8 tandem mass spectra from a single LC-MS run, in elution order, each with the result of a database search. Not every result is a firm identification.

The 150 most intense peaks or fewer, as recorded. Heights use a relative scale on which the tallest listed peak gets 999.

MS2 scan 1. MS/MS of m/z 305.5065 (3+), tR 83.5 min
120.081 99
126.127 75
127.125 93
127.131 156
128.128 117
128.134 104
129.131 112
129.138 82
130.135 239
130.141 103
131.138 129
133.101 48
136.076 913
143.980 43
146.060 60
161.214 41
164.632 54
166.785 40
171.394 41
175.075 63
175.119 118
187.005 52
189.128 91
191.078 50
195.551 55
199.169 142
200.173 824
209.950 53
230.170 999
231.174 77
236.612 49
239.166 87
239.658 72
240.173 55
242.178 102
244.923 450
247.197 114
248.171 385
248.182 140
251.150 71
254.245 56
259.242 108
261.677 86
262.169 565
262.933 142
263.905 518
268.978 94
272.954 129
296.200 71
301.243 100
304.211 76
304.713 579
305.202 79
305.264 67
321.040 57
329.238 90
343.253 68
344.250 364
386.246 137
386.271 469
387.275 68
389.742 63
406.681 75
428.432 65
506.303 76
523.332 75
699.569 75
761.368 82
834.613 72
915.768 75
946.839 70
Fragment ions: no assignments
Leading candidate: no peptide assigned

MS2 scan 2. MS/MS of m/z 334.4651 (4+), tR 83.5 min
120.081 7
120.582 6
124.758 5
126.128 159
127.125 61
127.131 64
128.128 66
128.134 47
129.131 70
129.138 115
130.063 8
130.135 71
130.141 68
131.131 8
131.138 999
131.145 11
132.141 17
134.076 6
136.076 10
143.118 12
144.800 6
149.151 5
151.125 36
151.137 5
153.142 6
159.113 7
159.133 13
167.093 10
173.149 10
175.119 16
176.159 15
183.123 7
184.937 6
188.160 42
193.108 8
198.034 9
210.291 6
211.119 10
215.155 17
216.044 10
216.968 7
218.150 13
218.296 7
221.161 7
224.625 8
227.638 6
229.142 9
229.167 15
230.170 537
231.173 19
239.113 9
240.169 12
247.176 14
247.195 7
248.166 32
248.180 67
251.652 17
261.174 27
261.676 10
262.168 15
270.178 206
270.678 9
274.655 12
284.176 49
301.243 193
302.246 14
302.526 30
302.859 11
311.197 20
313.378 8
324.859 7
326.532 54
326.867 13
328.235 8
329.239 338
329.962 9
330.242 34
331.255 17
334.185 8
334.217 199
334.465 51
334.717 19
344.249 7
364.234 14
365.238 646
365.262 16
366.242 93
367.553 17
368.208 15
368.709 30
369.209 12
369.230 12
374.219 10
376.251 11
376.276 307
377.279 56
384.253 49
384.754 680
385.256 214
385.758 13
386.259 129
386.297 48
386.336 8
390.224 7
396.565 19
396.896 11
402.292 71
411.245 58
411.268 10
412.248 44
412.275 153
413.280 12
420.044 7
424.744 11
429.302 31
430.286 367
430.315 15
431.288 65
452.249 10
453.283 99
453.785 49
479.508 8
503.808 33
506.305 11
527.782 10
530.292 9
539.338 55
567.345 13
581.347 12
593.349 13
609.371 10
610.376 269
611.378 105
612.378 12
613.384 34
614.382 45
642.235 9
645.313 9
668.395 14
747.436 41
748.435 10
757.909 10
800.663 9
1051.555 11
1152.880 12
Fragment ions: no assignments
Leading candidate: unidentified

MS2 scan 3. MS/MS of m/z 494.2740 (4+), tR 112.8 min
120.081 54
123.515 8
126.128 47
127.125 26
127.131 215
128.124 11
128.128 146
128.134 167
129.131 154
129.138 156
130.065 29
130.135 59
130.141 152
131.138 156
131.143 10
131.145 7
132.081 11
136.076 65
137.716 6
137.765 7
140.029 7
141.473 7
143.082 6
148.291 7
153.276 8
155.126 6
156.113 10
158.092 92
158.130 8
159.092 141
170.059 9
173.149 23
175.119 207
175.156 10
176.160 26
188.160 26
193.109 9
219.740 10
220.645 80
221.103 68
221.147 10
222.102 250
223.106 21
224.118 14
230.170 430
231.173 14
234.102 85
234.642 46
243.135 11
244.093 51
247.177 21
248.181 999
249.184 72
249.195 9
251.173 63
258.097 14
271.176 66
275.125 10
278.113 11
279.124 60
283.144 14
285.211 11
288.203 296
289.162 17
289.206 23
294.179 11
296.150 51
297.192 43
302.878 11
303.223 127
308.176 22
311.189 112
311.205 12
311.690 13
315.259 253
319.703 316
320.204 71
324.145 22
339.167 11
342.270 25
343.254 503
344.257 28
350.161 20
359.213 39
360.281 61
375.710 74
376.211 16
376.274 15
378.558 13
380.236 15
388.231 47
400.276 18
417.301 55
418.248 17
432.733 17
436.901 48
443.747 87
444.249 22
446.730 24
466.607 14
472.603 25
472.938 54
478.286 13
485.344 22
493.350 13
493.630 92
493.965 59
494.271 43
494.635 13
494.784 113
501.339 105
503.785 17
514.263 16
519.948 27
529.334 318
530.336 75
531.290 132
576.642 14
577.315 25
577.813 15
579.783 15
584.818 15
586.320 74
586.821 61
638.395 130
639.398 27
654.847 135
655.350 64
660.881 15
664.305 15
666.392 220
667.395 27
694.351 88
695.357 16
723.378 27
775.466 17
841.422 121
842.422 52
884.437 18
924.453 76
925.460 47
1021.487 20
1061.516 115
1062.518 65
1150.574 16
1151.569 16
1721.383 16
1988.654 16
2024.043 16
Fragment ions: no assignments
Leading candidate: no confident match

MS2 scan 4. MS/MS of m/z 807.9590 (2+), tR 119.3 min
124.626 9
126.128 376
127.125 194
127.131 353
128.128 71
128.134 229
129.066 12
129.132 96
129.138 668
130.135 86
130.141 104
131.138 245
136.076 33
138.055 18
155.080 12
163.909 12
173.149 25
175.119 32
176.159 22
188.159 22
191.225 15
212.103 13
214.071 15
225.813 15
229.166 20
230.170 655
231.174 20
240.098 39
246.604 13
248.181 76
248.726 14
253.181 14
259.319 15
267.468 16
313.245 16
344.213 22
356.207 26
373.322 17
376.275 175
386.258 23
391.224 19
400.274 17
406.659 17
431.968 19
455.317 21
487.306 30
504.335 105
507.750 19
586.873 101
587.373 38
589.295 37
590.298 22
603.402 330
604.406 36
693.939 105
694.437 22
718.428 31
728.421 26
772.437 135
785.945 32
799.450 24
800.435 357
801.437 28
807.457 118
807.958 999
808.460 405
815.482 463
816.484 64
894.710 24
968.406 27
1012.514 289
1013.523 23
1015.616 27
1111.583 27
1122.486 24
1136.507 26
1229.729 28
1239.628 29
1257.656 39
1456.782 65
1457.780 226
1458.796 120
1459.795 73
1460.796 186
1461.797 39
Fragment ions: no assignments
Leading candidate: no reliable match

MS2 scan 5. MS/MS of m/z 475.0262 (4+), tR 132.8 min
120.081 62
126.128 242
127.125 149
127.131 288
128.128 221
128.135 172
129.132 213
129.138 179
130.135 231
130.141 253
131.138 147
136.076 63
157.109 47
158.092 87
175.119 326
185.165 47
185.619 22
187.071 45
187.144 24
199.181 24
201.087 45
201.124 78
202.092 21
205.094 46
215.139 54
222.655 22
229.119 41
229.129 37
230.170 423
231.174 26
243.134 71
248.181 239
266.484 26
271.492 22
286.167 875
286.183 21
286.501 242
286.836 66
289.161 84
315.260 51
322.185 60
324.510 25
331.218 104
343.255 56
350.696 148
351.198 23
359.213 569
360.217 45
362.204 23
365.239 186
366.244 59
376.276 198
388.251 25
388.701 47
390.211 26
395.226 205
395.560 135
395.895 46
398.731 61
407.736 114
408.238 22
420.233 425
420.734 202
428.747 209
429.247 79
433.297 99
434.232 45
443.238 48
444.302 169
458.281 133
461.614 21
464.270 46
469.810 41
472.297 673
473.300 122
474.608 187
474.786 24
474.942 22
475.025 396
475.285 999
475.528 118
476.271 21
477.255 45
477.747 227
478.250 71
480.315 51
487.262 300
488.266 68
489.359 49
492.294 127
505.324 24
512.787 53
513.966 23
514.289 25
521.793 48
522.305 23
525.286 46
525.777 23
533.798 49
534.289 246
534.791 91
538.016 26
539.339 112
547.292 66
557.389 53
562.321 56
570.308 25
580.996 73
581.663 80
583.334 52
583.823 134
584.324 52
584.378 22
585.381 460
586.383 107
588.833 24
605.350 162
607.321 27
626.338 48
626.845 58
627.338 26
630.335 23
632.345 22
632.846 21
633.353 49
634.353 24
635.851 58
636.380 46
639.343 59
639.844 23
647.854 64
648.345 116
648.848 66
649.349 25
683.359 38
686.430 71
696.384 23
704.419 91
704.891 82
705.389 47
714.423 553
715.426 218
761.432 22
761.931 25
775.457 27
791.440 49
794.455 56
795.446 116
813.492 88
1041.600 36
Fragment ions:
286.167: y8 3+
472.297: b2
359.213: b1
714.423: b4
585.381: b3
420.233: y8-NH3 2+
230.170: tag ion
475.025: precursor 4+
175.119: y1
487.262: y5
127.131: tag reporter
130.141: tag reporter
534.289: y10-NH3 2+
286.501: y8 3+ isotope
126.128: tag reporter
130.135: tag reporter
477.747: y9-NH3 2+
128.128: tag reporter
715.426: b4 isotope
129.132: tag reporter
428.747: y8 2+
395.226: y11 3+
420.734: y8-NH3 2+ isotope
129.138: tag reporter
128.135: tag reporter
444.302: a2
127.125: tag reporter
131.138: tag reporter
395.560: y11 3+ isotope
583.823: y11-NH3 2+
473.300: b2 isotope
648.345: y12-NH3 2+
586.383: b3 isotope
331.218: a1
534.791: y10-NH3 2+ isotope
813.492: b5
158.092: y1-NH3
289.161: y3
704.891: y13-NH3 2+
429.247: y8 2+ isotope
201.124: int(EV-CO)
686.430: a4
478.250: y9-NH3 2+ isotope
243.134: int(LE)
488.266: y5 isotope
286.836: y8 3+ 2nd isotope
648.848: y12-NH3 2+ isotope
647.854: y12-H2O 2+
322.185: y6 2+
215.139: int(LE-CO)
557.389: a3
583.334: y11-H2O 2+
584.324: y11-NH3 2+ isotope
533.798: y10-H2O 2+
626.338: y6-NH3
705.389: y13-NH3 2+ isotope
157.109: y1-H2O
395.895: y11 3+ 2nd isotope
477.255: y9-H2O 2+
360.217: b1 isotope
229.119: int(EV)
1041.600: b7
390.211: y4
627.338: y6-NH3 isotope
231.174: tag ion isotope
761.931: y14-NH3 2+ isotope
649.349: y12-NH3 2+ 2nd isotope
324.510: y9 3+
362.204: y10 3+
761.432: y14-NH3 2+
Leading candidate: [TMT6plex]-EILEVLDGRRPTGGR
Conf.: 0.95
Calculated mass: 1896.0744 Da; Species: Homo sapiens

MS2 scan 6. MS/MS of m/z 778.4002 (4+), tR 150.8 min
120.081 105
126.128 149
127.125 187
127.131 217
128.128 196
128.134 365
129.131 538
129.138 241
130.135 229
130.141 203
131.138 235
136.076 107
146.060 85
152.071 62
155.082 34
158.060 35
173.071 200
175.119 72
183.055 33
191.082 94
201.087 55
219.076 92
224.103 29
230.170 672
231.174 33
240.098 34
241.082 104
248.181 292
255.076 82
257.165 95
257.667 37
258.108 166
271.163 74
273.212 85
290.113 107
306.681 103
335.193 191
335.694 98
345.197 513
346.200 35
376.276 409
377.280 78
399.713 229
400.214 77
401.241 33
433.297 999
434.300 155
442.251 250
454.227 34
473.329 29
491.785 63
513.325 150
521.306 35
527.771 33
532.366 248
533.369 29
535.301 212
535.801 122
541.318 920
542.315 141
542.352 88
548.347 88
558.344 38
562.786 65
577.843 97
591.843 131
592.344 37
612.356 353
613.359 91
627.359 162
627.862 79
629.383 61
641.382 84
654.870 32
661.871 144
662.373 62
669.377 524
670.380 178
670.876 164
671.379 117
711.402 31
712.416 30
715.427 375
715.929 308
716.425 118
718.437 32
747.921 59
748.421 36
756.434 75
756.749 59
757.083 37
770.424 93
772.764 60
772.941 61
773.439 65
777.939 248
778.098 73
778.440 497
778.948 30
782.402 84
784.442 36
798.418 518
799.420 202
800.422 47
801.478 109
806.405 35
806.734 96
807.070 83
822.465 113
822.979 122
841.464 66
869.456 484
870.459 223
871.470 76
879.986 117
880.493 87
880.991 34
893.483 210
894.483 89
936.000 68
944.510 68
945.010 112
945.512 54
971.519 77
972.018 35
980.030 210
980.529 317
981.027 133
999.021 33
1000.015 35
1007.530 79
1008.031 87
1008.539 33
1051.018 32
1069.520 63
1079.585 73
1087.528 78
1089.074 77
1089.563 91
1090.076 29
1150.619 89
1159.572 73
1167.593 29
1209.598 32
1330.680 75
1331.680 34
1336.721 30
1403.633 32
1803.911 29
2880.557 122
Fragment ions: no assignments
Leading candidate: unknown

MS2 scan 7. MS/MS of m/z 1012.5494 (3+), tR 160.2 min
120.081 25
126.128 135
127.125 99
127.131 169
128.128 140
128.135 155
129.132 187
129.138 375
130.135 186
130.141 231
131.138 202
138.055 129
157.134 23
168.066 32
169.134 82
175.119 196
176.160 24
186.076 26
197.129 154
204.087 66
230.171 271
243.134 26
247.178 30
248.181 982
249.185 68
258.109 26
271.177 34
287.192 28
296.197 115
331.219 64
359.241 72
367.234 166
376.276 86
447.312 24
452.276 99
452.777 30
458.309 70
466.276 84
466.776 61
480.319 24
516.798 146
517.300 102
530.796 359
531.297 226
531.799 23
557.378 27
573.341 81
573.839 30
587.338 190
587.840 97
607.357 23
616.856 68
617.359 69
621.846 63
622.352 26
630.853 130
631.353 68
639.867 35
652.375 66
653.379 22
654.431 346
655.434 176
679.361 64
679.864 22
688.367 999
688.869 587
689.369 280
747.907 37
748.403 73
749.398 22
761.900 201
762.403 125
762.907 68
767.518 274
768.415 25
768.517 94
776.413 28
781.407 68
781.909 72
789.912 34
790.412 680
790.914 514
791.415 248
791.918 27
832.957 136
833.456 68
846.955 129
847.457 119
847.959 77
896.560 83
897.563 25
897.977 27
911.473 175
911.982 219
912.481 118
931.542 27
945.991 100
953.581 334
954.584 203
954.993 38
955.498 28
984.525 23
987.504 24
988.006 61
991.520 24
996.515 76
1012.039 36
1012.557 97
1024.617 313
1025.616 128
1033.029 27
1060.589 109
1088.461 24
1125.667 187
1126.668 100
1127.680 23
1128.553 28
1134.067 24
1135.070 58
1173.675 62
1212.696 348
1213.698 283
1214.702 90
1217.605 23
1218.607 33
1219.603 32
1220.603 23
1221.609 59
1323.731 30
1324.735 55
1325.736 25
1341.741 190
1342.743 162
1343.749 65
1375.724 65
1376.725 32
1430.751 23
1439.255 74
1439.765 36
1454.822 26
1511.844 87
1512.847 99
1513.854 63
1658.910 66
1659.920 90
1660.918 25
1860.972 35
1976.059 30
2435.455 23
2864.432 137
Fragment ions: no assignments
Leading candidate: unknown

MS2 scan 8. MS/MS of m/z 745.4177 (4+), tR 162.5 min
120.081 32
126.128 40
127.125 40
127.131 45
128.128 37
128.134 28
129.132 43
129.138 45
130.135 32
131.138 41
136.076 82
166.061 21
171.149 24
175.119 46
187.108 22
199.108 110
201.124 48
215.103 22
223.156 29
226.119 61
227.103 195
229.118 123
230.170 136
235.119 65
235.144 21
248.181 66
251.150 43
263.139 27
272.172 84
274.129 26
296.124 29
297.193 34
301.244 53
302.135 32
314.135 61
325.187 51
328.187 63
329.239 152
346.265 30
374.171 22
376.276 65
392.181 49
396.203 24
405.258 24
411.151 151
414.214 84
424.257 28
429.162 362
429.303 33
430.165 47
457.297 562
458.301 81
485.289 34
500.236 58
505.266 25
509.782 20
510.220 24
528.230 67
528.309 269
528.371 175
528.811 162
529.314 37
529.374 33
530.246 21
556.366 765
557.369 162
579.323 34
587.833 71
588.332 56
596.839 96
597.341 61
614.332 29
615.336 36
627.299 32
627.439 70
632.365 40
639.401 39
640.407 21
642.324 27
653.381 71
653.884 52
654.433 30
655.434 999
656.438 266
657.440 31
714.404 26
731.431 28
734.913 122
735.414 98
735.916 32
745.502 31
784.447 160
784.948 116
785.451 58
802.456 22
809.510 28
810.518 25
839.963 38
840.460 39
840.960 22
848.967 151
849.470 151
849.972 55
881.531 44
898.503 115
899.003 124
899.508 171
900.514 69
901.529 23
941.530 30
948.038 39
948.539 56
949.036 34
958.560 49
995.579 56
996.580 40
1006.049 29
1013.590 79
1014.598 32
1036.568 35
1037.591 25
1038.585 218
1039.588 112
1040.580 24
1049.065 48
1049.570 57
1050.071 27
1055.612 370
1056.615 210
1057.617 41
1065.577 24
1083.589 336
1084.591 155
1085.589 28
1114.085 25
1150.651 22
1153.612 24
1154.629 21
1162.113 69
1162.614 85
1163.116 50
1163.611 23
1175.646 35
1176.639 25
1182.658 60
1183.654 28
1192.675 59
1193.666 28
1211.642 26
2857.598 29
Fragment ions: no assignments
Leading candidate: no peptide assigned

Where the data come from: The material is from Homo sapiens. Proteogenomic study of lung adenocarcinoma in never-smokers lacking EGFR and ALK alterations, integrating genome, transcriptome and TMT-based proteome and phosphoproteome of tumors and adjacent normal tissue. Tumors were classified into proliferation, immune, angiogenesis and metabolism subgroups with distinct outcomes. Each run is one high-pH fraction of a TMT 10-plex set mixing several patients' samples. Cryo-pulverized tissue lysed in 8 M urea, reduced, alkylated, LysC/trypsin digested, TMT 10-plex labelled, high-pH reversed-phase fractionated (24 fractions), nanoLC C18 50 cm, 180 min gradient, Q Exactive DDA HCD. Digestion protease: trypsin. MS2 spectra: HCD, acquired on Q Exactive.